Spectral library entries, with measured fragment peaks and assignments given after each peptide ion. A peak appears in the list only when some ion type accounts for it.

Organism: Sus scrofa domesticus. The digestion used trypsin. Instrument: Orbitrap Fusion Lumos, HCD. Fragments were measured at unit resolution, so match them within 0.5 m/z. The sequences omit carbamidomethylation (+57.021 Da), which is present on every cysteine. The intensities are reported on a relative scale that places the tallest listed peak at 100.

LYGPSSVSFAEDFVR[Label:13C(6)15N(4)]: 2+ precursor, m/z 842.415
185.2 = 27.4 (y1);
249.1 = 33.0 (a2);
259.1 = 17.7 (b2-H2O);
277.1 = 16.4 (b2);
675.6 = 51.2 (y12 2+ or y5);
686.2 = 13.0 (b7-H2O);
704.5 = 84.2 (y13 2+ or b7);
746.3 = 39.6 (y6);
747.3 = 19.5 (y6 13C);
791.5 = 14.5 (b8);
833.2 = 12.0 (p-H2O 2+);
893.3 = 38.1 (y7);
894.3 = 24.9 (y7 13C);
920.3 = 14.8 (b9-H2O);
938.3 = 30.3 (b9);
939.4 = 18.6 (b9 13C);
980.4 = 100.0 (y8);
981.4 = 72.8 (y8 13C);
991.4 = 16.4 (b10-H2O);
1079.5 = 26.7 (y9);
1166.4 = 20.9 (y10);
1167.5 = 16.9 (y10 13C);
1253.4 = 13.5 (y11 or b12);
1407.5 = 42.4 (y13);
1408.5 = 35.2 (y13 13C)
Match confidence: almost certain